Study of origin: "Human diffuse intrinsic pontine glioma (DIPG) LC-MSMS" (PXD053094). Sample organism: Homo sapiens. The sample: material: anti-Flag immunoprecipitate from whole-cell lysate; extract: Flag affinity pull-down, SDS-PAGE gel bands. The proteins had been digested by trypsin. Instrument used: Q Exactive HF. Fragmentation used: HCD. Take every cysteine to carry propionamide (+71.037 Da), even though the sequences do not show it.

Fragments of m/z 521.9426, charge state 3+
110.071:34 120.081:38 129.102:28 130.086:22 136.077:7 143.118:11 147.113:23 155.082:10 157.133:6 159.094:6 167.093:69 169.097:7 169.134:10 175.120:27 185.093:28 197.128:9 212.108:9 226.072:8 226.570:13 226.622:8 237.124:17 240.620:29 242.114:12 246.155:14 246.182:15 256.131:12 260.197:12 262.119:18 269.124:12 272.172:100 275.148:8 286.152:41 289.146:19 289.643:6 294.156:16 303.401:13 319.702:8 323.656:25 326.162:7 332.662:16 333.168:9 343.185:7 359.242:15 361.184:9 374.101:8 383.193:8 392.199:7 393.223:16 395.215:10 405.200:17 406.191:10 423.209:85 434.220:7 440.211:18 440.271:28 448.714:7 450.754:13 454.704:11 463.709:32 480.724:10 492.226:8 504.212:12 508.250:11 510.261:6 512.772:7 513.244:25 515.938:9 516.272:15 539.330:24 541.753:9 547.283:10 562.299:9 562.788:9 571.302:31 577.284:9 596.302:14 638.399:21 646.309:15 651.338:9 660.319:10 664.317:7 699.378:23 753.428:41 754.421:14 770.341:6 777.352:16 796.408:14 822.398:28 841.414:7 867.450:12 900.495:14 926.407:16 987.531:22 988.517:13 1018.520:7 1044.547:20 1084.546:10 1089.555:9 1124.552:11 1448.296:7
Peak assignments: 110.071 Imm-H | 175.120 y(1) | 212.108 b(3)²⁺ | 269.124 b(2)-NH3 | 272.172 y(2) | 286.152 b(2) | 319.702 y(6)²⁺ | 393.223 y(7)²⁺ | 395.215 a(3) | 405.200 b(3)-H2O | 406.191 b(3)-NH3 | 423.209 b(3) | 454.704 b(8)-H2O²⁺ | 463.709 b(8)²⁺ | 513.244 b(9)²⁺ | 515.938 p-H2O³⁺ | 516.272 p-NH3³⁺ | 539.330 y(5) | 562.299 y(11)-H2O²⁺ | 562.788 y(11)-NH3²⁺ | 571.302 y(11)²⁺ | 638.399 y(6) | 926.407 b(8)
Assignment: ERHAGDLM(ox)VPLGPR (0.98)
Modifications: oxidation on M8 | Molecular formula: C66H110N22O20S | Precursor error: +4.6 ppm | Intensity explained: 34% | Bond coverage: 7 of 13 | Protein: Cullin-9 (CUL9, Q8IWT3) | Location: 4-17 | Taxon: Homo sapiens | Residues the ladder does not order: E1-R2, A4-L7, P10-G12